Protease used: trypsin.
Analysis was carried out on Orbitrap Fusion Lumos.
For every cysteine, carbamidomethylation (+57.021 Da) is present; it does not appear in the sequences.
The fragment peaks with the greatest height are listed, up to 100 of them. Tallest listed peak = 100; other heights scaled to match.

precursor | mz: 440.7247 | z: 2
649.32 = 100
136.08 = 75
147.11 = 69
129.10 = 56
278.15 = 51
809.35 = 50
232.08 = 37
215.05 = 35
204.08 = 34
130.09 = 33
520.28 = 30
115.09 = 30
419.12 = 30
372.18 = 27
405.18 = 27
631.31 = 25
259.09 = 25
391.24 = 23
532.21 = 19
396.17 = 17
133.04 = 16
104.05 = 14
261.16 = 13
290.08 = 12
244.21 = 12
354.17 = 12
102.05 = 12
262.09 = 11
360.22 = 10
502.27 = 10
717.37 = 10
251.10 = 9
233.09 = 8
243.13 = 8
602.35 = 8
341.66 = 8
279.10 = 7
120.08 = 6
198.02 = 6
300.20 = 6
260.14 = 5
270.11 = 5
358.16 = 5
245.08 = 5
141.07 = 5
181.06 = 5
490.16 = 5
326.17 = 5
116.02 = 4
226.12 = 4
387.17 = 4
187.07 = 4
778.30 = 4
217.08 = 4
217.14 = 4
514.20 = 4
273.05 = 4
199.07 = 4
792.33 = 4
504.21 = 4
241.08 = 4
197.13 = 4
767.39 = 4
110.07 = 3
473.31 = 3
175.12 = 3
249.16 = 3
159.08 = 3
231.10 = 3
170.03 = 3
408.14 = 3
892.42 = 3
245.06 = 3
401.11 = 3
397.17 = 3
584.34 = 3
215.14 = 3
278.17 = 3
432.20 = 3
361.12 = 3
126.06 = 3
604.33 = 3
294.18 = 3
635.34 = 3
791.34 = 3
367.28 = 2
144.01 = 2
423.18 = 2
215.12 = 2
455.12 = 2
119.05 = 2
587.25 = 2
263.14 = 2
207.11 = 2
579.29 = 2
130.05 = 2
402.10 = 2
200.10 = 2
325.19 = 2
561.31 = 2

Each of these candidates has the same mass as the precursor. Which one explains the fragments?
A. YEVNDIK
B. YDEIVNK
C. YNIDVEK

YDEIVNK, listed as B.

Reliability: very high
Interpreted peaks: 102.05 = imm E, 129.10 = y1-H2O, 130.09 = y1-NH3, 136.08 = imm Y, 147.11 = y1, 251.10 = a2, 261.16 = y2, 279.10 = b2, 358.16 = int(DEI), 360.22 = y3, 408.14 = b3, 473.31 = y4, 584.34 = y5-H2O, 602.35 = y5, 717.37 = y6
Probably mixed in: ACEELMK, 2+, precursor 440.70. Ions: 232.08 = b2, 278.15 = y2, 361.12 = b3, 391.24 = y3, 490.16 = b4, 520.28 = y4, 649.32 = y5, 809.35 = y6